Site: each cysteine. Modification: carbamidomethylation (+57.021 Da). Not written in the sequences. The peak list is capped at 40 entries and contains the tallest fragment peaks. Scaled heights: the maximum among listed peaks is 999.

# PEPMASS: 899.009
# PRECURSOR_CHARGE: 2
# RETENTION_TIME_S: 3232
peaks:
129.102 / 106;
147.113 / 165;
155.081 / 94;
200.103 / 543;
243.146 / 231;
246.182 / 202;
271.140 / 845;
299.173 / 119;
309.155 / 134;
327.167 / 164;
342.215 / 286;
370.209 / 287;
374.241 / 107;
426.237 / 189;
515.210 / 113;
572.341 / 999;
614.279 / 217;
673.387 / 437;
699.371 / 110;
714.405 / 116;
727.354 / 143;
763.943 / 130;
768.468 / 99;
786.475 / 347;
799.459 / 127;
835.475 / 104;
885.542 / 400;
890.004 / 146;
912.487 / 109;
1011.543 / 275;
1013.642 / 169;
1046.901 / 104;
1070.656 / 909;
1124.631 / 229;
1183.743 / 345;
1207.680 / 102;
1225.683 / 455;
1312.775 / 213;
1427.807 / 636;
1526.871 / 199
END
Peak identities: 147.11 [y1+]; 246.18 [y2+]; 374.24 [y3+]; 572.34 [y5+]; 673.39 [y6+]; 786.48 [y7+]; 885.54 [y8+]; 1013.64 [y9+]; 1070.66 [y10+]; 1183.74 [y11+]; 1312.78 [y12+]; 1427.81 [y13+]; 714.41 [y13++]; 1526.87 [y14+]; 763.94 [y14++]; 799.46 [y15++]; 200.10 [b3+]; 271.14 [b4+]; 370.21 [b5+]; 614.28 [b7+]; 727.35 [b8+]; 912.49 [b10+]; 1011.54 [b11+]; 1124.63 [b12+]; 1225.68 [b13+]; 129.10 [y1-H2O+]; 768.47 [y7-H2O+]; 1207.68 [b13-H2O+]; 243.15 [a4+]; 342.22 [a5+]; 699.37 [a8+]; 890.00 [prec-H2O++]; 299.17 [internal GAAV]; 309.16 [internal PTQ-H2O]; 327.17 [internal PTQ]; 426.24 [internal PTQV]
Possible identities:
- AGAAVDELGKVLTPTQVK	0.99
Modified residues: none
Intensity explained: 96%
Protein: Phosphatidylethanolamine-binding protein 1 (PEBP1, P30086)
Location: 30-47
Taxon: Homo sapiens
Neutral mass: 1796.003 Da
Residues whose order the peaks leave open: A1-A3, P14-T15

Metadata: The sample analysed here came from Homo sapiens. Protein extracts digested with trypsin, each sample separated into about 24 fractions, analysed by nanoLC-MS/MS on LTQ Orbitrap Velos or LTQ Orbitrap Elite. Note that fragmentation was by HCD.